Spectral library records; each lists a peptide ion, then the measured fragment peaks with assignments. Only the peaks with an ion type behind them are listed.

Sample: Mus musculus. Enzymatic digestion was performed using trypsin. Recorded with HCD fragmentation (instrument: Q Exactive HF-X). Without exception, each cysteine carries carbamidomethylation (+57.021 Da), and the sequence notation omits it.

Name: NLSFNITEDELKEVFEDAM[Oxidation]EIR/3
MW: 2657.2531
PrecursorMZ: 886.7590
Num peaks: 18
120.081 28 imm(F)
175.119 16 y1
200.139 100 a2
228.135 45 b2
297.158 19 b3-H2O
315.166 12 b3
635.320 8 y5
750.349 9 y6
772.405 18 b7-H2O
879.383 10 y7
985.473 16 y16++
985.966 21 y16++ isotope
1026.448 26 y8
1099.018 16 y18++
1125.544 8 y9
1172.556 25 y19++
1216.077 51 y20++
1254.567 15 y10
Confidence in the match: 99%

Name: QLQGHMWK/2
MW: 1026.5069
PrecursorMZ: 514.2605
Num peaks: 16
101.072 65 a1
110.072 26 imm(H)
129.103 100 y1-H2O
130.087 36 y1-NH3
147.113 61 y1
159.092 23 imm(W)
214.155 23 a2
333.194 24 y2
427.231 16 b4
464.232 17 y3
505.258 53 parent-H2O++
505.747 56 parent-NH3++
658.312 25 y5
677.323 67 b6-H2O
769.347 18 y6-NH3
786.371 17 y6
Confidence in the match: 99%

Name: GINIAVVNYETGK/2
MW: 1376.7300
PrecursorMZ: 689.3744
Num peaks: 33
102.055 4 imm(E)
129.102 10 y1-H2O
136.076 5 imm(Y)
143.118 41 a2
147.113 4 y1
171.113 31 b2
186.125 3 y2-H2O
200.140 39 IN-CO internal
204.135 7 y2
228.135 23 IN internal
285.156 100 b3
299.172 13 NIA internal
305.182 19 y3
370.246 17 a4
398.242 18 b4
407.157 3 NYE internal
416.217 4 y4-H2O
434.225 11 y4
441.282 6 a5
452.248 6 b5-NH3
469.277 9 b5
551.320 3 b6-NH3
568.348 5 b6
597.289 11 y5
680.865 3 parent-NH3++
694.303 3 y6-NH3
711.332 24 y6
810.400 44 y7
909.468 49 y8
963.486 3 y9-NH3
980.506 84 y9
1093.592 11 y10
1207.631 6 y11
Confidence in the match: 99%